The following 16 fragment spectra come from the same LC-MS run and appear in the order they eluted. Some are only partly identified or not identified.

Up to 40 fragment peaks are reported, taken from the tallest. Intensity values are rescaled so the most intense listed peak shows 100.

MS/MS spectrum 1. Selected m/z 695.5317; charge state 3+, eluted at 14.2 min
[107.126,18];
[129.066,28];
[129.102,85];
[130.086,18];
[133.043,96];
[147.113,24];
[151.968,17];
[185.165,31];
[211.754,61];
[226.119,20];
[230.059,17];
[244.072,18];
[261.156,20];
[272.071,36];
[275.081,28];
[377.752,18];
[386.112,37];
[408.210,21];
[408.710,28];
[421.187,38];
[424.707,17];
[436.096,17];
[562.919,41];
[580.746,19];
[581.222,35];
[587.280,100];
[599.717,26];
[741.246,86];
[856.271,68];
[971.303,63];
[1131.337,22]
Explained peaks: y1 (147.113) | y2 (261.156) | y3 (421.187) | y4 (581.222) | y5 (741.246) | y6 (856.271) | y7 (971.303) | y8 (1131.337) | y1-H2O (129.102) | y1-NH3 (130.086) | b2-H2O (272.071) | b3-H2O (386.112) | internal-C[Carbamidomethyl]DC[Carbamidomethyl] (436.096) | C(cam) immonium (133.043)
Putative peptide: EC[Carbamidomethyl]NC[Carbamidomethyl]NC[Carbamidomethyl]DC[Carbamidomethyl]DDC[Carbamidomethyl]C[Carbamidomethyl]C[Carbamidomethyl]NK picked at isotope +1
Confidence: 98%

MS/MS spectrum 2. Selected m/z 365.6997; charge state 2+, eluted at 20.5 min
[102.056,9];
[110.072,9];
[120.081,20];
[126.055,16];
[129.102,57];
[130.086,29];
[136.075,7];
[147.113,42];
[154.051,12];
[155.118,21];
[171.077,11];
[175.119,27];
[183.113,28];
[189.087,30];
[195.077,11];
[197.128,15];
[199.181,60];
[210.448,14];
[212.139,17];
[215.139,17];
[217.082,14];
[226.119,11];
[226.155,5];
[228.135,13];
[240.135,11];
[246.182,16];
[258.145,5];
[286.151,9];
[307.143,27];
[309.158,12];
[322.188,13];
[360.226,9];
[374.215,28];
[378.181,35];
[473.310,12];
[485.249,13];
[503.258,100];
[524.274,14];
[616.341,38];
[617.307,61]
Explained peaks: y1 (147.113) | y2 (307.143) | y3 (378.181) | y6 (617.307) | y6^2 (309.158) | b3 (240.135) | y1-H2O (129.102) | y1-NH3 (130.086) | a3 (212.139)
Putative peptide: IGS[Dehydrated]IAC[Carbamidomethyl]K
Confidence: 75%

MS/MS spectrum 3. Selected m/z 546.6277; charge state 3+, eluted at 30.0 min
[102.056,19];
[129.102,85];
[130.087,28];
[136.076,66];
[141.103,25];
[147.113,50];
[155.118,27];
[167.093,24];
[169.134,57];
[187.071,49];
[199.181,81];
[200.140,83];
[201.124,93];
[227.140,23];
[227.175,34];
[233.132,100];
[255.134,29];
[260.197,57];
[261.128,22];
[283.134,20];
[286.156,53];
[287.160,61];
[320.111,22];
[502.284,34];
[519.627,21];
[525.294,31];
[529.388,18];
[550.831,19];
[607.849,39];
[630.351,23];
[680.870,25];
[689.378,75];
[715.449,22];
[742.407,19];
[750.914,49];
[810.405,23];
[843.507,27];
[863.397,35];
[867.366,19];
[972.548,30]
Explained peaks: y1 (147.113) | y4 (529.388) | y5 (715.449) | y6 (843.507) | y7 (972.548) | y8^2 (550.831) | y9^2 (607.849) | y10^2 (689.378) | b2 (261.128) | y1-H2O (129.102) | y1-NH3 (130.087) | y3-NH3^2 (200.140) | y10-NH3^2 (680.870) | a2 (233.132) | precursor-CH4SO^3 (525.294) | E immonium (102.056) | Y immonium (136.076)
Putative peptide: M[Oxidation]LYNKEQE[Carbamidomethyl]LLRK
Confidence: 75%

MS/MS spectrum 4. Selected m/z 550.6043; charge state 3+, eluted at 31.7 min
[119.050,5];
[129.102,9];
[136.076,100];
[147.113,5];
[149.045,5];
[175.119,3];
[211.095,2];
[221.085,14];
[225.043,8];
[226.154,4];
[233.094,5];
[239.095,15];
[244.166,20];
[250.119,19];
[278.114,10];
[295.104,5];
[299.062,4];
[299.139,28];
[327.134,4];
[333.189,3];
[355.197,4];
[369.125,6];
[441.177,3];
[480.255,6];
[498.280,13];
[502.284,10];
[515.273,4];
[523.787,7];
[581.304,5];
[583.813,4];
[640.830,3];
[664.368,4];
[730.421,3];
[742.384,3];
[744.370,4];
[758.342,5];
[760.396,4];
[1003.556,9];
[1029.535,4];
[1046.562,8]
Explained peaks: y1 (147.113) | y2 (244.166) | y5 (664.368) | y8 (1046.562) | y8^2 (523.787) | b2 (327.134) | b3 (441.177) | y1-H2O (129.102) | y2-H2O (226.154) | y3-H2O (355.197) | y8-NH3 (1029.535) | y8-NH3^2 (515.273) | a2 (299.139) | internal-YN-CO (250.119) | internal-YN (278.114) | Y immonium (136.076)
Putative peptide: YYNYPNK[Carbamyl]YKEPK
Confidence: 50%
Alternatives: [Carbamyl]-YYNYPNKYKEPK, probability 30%
Too few site-determining ions to place the modification firmly.

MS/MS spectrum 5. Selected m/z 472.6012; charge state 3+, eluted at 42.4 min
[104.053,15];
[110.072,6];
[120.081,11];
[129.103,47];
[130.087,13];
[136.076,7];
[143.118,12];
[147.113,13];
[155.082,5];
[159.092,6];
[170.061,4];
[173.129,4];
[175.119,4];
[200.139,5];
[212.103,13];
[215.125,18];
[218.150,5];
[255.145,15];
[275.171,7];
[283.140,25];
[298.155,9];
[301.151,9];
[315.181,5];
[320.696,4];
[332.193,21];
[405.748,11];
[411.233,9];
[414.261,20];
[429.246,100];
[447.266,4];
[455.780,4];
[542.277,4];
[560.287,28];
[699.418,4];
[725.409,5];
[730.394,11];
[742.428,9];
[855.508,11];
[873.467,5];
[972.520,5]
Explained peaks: y1 (147.113) | y2 (218.150) | y3 (275.171) | y4 (332.193) | y5 (429.246) | y5^2 (215.125) | y6 (560.287) | y8 (730.394) | y10 (972.520) | b2 (315.181) | b6 (742.428) | b7 (855.508) | y1-H2O (129.103) | y1-NH3 (130.087) | y2-H2O (200.139) | b2-NH3 (298.155) | internal-PG (155.082) | internal-PGG (212.103) | internal-PGGA (283.140) | M immonium (104.053) | W immonium (159.092)
Putative peptide: KWKELGIMPGGAK picked at isotope +1
Confidence: 99%

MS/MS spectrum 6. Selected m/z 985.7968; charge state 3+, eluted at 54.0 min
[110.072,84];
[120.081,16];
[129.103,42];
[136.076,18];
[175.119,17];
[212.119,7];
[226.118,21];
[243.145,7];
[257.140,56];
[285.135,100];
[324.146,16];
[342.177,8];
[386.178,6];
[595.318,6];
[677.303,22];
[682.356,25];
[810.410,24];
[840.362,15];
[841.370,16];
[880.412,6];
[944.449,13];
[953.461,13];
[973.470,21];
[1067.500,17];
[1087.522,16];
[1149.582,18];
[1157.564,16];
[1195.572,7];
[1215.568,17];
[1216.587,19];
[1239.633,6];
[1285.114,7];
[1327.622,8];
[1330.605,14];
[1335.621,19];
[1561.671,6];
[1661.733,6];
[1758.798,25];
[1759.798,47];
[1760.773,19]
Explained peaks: y1 (175.119) | y5 (595.318) | y6 (682.356) | y7 (810.410) | y8 (973.470) | y9 (1087.522) | y10 (1215.568) | y11 (1330.605) | y14 (1661.733) | y15 (1758.798) | b2 (285.135) | b3 (386.178) | b6 (677.303) | b7 (840.362) | b8 (953.461) | b9 (1067.500) | b10 (1195.572) | a2 (257.140) | internal-NK (243.145) | H immonium (110.072) | F immonium (120.081) | Y immonium (136.076) | b7 M+1 (841.370) | y15 M+1 (1759.798)
Putative peptide: HFTSGFYLNKPTTEDQNYQSASYVR picked at isotope +2
Confidence: 98%

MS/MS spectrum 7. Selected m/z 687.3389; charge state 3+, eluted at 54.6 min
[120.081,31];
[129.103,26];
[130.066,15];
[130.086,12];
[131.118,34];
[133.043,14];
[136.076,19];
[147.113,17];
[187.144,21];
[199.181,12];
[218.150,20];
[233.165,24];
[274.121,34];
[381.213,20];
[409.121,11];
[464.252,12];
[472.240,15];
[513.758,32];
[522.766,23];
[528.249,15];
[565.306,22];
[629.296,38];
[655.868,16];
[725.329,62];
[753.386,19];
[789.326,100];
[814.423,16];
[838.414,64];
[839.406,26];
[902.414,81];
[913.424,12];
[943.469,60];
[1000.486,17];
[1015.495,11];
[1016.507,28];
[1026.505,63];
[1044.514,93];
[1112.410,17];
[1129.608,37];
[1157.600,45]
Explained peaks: y1 (147.113) | y2 (218.150) | y3 (381.213) | y4 (528.249) | y5 (629.296) | y6 (789.326) | y7 (902.414) | y8 (1015.495) | b2 (274.121) | b7 (814.423) | b8 (943.469) | b8^2 (472.240) | b9 (1044.514) | b9^2 (522.766) | b10 (1157.600) | y1-H2O (129.103) | y1-NH3 (130.086) | y4-CH4SO (464.252) | y6-CH4SO (725.329) | y7-CH4SO (838.414) | b9-H2O (1026.505) | b9-H2O^2 (513.758) | a10 (1129.608) | internal-C[Carbamidomethyl]TM[Oxidation] (409.121) | C(cam) immonium (133.043) | Y immonium (136.076)
Putative peptide: LC[Carbamidomethyl]VRPTSETIIC[Carbamidomethyl]TM[Oxidation]YAK picked at isotope +1
Confidence: 99%

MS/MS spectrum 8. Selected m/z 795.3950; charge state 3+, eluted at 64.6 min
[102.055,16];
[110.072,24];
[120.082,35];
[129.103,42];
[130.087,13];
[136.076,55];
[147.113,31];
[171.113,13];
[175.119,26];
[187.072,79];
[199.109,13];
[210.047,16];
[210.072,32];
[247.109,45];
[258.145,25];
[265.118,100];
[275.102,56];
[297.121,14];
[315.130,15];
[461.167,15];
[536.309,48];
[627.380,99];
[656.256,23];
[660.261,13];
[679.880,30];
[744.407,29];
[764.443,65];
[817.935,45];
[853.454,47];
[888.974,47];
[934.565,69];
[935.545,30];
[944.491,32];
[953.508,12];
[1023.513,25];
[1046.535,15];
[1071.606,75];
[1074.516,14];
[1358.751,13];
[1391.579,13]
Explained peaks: y1 (175.119) | y5 (627.380) | y6 (764.443) | y9 (1071.606) | y9^2 (536.309) | y12 (1358.751) | y12^2 (679.880) | y13^2 (744.407) | y14^2 (817.935) | y15^2 (853.454) | y16^2 (888.974) | y17-NH3^2 (944.491) | b2-H2O (275.102) | b4-H2O (461.167) | b6-H2O (660.261) | a1 (102.055) | a2 (265.118) | internal-GI (171.113) | internal-GE (187.072) | internal-GEQ-H2O (297.121) | internal-GEQ (315.130) | H immonium (110.072) | F immonium (120.082) | Y immonium (136.076)
Putative peptide: EYGEQAAFETSVHGIHPELIR picked at isotope +1
Confidence: 98%

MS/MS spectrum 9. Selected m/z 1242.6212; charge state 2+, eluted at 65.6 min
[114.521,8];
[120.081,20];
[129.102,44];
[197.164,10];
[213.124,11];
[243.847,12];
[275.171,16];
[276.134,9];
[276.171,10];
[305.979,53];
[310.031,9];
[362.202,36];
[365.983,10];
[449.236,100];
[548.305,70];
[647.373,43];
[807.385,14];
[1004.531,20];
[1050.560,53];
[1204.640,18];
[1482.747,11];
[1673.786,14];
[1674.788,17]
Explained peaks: y3 (275.171) | y4 (362.202) | y5 (449.236) | y6 (548.305) | y7 (647.373) | y10 (1004.531) | y12 (1204.640) | y1-H2O (129.102)
Putative peptide: KLIEENNC[Carbamidomethyl]NYSIDEIVVSSGAK picked at isotope +2
Confidence: 85%

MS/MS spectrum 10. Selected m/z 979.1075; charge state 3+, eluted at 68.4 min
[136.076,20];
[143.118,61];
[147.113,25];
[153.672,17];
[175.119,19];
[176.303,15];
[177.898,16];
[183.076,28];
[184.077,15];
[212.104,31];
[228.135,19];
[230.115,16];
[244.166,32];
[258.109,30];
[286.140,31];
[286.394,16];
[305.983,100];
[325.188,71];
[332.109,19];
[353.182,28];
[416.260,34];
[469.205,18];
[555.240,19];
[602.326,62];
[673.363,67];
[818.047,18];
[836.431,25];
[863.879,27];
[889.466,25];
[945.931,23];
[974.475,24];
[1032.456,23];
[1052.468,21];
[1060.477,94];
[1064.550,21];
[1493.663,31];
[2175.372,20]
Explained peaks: y1 (175.119) | y4 (416.260) | y6 (602.326) | y7 (673.363) | y8 (836.431) | y16^2 (863.879) | b3 (258.109) | b2-H2O (183.076) | b4-H2O (353.182) | b6-H2O (555.240) | a3 (230.115) | internal-GID (286.140) | internal-DSE (332.109) | Y immonium (136.076)
Putative peptide: EAGIDSEITQYSFC[Carbamidomethyl]TNGSHYAGEAGIR picked at isotope +2
Confidence: 70%
Alternatives: EAGIDSEITQYSFC[Carbamidomethyl]TN[Deamidated]GSHYAGEAGIR picked at isotope +1, probability 15%
The 1 Da shift has two readings: isotope or deamidation.

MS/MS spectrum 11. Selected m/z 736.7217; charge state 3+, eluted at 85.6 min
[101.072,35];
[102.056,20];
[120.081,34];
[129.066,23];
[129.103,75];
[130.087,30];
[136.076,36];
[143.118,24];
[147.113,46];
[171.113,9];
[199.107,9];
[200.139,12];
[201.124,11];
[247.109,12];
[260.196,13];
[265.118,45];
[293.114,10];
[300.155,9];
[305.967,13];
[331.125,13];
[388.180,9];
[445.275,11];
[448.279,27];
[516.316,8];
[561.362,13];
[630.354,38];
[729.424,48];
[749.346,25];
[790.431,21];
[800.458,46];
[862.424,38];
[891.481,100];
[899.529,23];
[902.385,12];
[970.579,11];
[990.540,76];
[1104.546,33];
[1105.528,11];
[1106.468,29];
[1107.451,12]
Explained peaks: y1 (147.113) | y2 (260.196) | y4 (448.279) | y5 (561.362) | y7 (790.431) | y8 (891.481) | y9 (990.540) | b2 (129.066) | b7 (749.346) | b8 (862.424) | b10 (1104.546) | y1-H2O (129.103) | y1-NH3 (130.087) | a2 (101.072) | internal-VT (201.124) | internal-TND (331.125) | E immonium (102.056) | F immonium (120.081)
Putative peptide: GAESEKFIQNLVTNDISTLK picked at isotope +1
Confidence: 95%

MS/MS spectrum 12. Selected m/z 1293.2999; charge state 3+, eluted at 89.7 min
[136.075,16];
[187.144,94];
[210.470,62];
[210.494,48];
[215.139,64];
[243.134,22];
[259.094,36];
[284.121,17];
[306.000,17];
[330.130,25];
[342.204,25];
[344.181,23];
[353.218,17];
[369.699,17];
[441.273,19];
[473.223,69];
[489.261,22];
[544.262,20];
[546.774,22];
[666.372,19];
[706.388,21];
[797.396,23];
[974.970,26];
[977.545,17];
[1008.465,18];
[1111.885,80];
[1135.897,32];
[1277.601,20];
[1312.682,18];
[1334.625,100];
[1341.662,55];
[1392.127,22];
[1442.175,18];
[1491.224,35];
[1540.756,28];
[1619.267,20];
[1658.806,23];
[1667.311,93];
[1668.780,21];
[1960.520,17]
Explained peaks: y6 (706.388) | y8^2 (489.261) | y9^2 (546.774) | y22^2 (1277.601) | y23^2 (1334.625) | y24^2 (1392.127) | y26^2 (1491.224) | y27^2 (1540.756) | y30^2 (1667.311) | b2 (215.139) | b3 (344.181) | b4 (473.223) | b5 (544.262) | b8 (797.396) | y30-NH3^2 (1658.806) | b10-H2O (977.545) | b27-NH3^2 (1442.175) | a2 (187.144) | internal-LE (243.134) | internal-EE (259.094) | internal-EEA (330.130) | internal-PGVV (353.218) | Y immonium (136.075)
Putative peptide: TLEEAPGVVVVDNPAKNEYPTAVEFDDRDEVFVGR picked at isotope +1
Confidence: 90%

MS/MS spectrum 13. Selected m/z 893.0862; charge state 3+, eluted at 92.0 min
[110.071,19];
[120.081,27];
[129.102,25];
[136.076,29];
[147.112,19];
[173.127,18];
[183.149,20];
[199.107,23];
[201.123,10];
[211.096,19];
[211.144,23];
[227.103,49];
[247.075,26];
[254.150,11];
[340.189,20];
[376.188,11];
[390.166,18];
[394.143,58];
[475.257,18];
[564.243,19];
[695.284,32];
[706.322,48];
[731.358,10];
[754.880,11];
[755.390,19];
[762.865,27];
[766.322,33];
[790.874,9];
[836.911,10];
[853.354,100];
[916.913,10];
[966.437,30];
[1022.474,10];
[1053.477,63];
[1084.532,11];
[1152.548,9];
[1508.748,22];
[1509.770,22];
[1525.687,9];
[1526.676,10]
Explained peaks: y1 (147.112) | y5 (564.243) | y6 (695.284) | y7 (766.322) | y8 (853.354) | y9 (966.437) | y10 (1053.477) | y11 (1152.548) | y17^2 (916.913) | b2 (211.144) | b3 (340.189) | b6 (731.358) | b13^2 (762.865) | y1-H2O (129.102) | y2-NH3 (201.123) | a2 (183.149) | internal-PE-CO (199.107) | internal-PE (227.103) | internal-PEY (390.166) | H immonium (110.071) | Y immonium (136.076)
Putative peptide: LPEYIDIHGIEEDVSISAMC[Carbamidomethyl]DAAK picked at isotope +1
Confidence: 99%

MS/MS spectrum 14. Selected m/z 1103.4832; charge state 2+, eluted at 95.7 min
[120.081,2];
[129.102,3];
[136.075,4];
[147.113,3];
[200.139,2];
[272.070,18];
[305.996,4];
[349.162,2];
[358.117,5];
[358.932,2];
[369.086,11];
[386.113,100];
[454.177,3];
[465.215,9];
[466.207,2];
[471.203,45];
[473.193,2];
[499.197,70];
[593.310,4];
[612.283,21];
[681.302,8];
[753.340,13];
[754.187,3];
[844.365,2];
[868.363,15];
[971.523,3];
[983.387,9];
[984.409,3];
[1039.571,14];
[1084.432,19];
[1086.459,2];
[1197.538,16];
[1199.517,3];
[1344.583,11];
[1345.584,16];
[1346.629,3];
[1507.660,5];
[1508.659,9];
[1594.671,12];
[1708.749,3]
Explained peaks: y1 (147.113) | y4 (465.215) | y5 (593.310) | y6 (753.340) | y7 (868.363) | y8 (983.387) | y9 (1084.432) | y10 (1197.538) | y11 (1344.583) | y12 (1507.660) | y13 (1594.671) | b2 (272.070) | b3 (386.113) | b4 (499.197) | b5 (612.283) | y1-H2O (129.102) | b3-NH3 (369.086) | b6-H2O (681.302) | b7-H2O (844.365) | a3 (358.117) | a4 (471.203) | F immonium (120.081) | Y immonium (136.075) | y11 M+1 (1345.584)
Putative peptide: C[Carbamidomethyl]Q[Ammonia-loss]NLLSYFITDDC[Carbamidomethyl]KGC[Carbamidomethyl]TK
Confidence: 40%
Alternatives: C[Carbamidomethyl]QN[Ammonia-loss]LLSYFITDDC[Carbamidomethyl]KGC[Carbamidomethyl]TK, probability 35%
Too few site-determining ions to place the modification firmly.

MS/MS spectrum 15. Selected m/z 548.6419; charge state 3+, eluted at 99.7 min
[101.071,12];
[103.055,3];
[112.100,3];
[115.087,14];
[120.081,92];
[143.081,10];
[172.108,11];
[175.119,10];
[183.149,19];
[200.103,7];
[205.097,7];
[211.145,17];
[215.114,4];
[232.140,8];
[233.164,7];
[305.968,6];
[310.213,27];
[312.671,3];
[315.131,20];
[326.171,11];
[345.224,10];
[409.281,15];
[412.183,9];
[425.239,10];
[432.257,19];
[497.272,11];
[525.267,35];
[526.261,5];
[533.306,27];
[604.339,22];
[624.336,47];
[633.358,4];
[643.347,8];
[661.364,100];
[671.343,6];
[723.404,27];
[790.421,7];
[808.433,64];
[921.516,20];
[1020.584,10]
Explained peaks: y1 (175.119) | y2 (232.140) | y3 (345.224) | y4 (432.257) | y5 (533.306) | y6 (604.339) | y7 (661.364) | y8 (808.433) | y9 (921.516) | y10 (1020.584) | b2 (200.103) | b3 (315.131) | b4 (412.183) | b5 (525.267) | b6 (624.336) | b7 (723.404) | y2-NH3 (215.114) | y7-H2O (643.347) | y8-H2O (790.421) | a1 (101.071) | a2 (172.108) | a5 (497.272) | internal-PI-CO (183.149) | internal-FG (205.097) | internal-PI (211.145) | internal-PIV (310.213) | internal-DPI (326.171) | internal-PIVV (409.281) | internal-DPIV (425.239) | F immonium (120.081)
Putative peptide: [Carbamidomethyl]-AADPIVVLFGATSIGR
Confidence: 70%

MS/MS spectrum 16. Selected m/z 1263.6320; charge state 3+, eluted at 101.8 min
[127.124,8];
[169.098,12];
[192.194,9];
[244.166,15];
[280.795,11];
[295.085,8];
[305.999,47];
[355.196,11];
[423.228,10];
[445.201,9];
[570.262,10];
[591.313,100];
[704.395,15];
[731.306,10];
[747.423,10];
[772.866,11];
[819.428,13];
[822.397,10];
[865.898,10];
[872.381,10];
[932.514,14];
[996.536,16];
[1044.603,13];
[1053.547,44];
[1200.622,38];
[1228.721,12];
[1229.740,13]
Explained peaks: y2 (244.166) | y9 (996.536) | y10 (1053.547) | y11 (1200.622) | y3-H2O (355.196)
Putative peptide: QTAGM[Oxidation]VFQNPDNQIVATIVEEDVAFGPENLGIEPK picked at isotope +2
Confidence: 50%

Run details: In terms of species, the sample is from Clostridioides difficile 630. Sample details: strain: 630; material: spores; extract: total spore proteins, urea 8 M. Proteolysis: trypsin. Instrument: Q Exactive HF, HCD.